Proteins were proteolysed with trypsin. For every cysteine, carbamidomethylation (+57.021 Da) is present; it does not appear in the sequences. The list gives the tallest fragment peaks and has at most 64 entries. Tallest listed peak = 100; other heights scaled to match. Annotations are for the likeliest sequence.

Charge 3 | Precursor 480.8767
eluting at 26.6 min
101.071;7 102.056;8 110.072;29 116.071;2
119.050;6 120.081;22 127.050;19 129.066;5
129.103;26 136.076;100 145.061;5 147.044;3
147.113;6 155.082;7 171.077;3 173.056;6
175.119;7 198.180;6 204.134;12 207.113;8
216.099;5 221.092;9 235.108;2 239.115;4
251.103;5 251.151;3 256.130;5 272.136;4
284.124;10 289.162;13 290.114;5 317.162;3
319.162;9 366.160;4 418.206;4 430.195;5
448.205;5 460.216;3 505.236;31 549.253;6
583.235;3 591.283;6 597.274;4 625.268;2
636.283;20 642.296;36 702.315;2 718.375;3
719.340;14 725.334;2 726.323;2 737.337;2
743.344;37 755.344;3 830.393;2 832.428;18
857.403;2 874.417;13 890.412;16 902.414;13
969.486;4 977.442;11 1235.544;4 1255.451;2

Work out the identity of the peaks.
101.07 -> internal GA-CO; 102.06 -> imm. E; 110.07 -> imm. H; 120.08 -> imm. F; 129.07 -> internal GA; 136.08 -> imm. Y; 145.06 -> a2; 173.06 -> b2; 175.12 -> y1; 207.11 -> internal SF-CO; 216.10 -> internal GAS; 221.09 -> internal YG; 235.11 -> internal SF; 239.12 -> internal TH; 272.14 -> y2-NH3; 289.16 -> y2; 418.21 -> y3; 505.24 -> y4; 625.27 -> y5-NH3; 642.30 -> y5; 725.33 -> y6-H2O; 726.32 -> y6-NH3; 743.34 -> y6; 890.41 -> y7; 977.44 -> y8

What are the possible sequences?
GDYGASFTHSENR
Estimated probability: 0.99
Alternative assignments: nothing close

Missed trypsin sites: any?
None.

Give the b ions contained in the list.
b2.